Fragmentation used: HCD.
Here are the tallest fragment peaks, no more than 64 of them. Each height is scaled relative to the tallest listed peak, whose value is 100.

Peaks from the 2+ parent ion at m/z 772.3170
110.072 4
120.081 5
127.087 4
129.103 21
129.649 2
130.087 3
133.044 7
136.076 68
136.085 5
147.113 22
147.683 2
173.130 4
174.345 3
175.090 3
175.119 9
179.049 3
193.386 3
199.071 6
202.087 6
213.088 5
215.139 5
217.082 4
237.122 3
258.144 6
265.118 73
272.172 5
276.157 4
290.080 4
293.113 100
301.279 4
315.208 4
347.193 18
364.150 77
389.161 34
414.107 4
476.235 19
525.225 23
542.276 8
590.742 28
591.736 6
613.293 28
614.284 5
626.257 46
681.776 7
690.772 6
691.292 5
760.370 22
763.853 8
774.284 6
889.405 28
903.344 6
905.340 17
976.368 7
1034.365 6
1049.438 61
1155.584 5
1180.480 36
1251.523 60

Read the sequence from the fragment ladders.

Neutral precursor mass: 1542.619 Da, from m/z 772.3170 at charge 2+.

y ladder from the C-terminus, baseline water + proton = 19.018:
y1 147.113: +128.095 = K
y2 276.157: +129.044 = E
y3 347.193: +71.036 = A
y4 476.235: +129.042 = E
y5 613.293: +137.058 = H
y6 760.370: +147.077 = F
y7 889.405: +129.035 = E
y8 1049.438: +160.033 = C(+57.02)
y9 1180.480: +131.042 = M
y10 1251.523: +71.043 = A
The whole peptide (MH+) lies 292.10 above the last y ion, matching possibly E + Y (order not shown)

b ions: N-terminus first, starting mass one proton (1.007):
b2 293.113: +292.106 = possibly E + Y (order not shown)
b3 364.150: +71.037 = A

From these steps alone: [292.106 Da]AMC(+57.02)EFHEAEK.

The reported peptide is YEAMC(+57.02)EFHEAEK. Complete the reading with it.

292.106: YE, 292.106 by calculation
Total: 1542.612 Da calculated, 1542.619 Da from the precursor.

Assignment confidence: 99%
Annotation:
* 147.113 = y1
* 276.157 = y2
* 347.193 = y3
* 476.235 = y4
* 613.293 = y5
* 760.370 = y6
* 889.405 = y7
* 1049.438 = y8
* 525.225 = y8(2+)
* 1180.480 = y9
* 590.742 = y9(2+)
* 1251.523 = y10
* 626.257 = y10(2+)
* 690.772 = y11(2+)
* 293.113 = b2
* 364.150 = b3
* 129.103 = y1-H2O
* 130.087 = y1-NH3
* 258.144 = y2-H2O
* 681.776 = y11-H2O(2+)
* 265.118 = a2
* 290.080 = internal C(+57.02)E
* 110.072 = imm. H
* 120.081 = imm. F
* 133.044 = imm. C(cam)
* 136.076 = imm. Y